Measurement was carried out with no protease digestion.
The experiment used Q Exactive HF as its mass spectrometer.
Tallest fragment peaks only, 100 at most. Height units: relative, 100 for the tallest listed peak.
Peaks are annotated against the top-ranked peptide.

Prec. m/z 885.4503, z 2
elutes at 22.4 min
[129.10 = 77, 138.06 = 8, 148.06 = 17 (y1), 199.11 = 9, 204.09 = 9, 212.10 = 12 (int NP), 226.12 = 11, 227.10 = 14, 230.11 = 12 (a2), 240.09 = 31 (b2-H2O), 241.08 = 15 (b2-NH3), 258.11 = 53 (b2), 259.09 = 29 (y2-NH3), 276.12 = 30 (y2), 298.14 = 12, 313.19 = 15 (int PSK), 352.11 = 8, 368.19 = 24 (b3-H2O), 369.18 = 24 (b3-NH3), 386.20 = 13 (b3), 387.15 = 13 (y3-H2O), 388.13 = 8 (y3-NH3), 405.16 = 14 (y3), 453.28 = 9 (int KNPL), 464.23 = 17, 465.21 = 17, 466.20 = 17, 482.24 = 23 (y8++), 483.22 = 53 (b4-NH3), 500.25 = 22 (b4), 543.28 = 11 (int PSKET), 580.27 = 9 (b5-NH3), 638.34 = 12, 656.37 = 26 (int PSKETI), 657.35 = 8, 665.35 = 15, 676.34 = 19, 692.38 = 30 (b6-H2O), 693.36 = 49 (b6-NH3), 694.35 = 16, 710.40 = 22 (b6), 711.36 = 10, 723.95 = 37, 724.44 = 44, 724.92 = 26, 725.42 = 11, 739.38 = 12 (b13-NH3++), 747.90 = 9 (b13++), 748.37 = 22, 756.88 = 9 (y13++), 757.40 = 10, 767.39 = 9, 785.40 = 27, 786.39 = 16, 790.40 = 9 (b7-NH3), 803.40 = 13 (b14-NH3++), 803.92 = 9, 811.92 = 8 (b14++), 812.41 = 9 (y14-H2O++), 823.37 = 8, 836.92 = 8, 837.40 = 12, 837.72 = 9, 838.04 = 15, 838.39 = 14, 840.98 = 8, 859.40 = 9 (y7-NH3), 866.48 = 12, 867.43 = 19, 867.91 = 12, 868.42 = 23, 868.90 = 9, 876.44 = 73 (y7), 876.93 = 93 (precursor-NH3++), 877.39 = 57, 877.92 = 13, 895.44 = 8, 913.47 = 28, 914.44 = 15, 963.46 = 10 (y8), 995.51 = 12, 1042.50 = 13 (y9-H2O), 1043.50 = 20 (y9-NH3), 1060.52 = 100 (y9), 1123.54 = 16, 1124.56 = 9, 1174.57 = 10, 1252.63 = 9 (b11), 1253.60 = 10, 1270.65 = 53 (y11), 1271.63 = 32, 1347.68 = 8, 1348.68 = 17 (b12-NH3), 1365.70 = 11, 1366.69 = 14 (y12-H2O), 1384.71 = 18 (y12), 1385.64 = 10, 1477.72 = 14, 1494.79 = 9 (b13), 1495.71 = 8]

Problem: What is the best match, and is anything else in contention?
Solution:
- QEKNPLPSKETIEQE | 0.99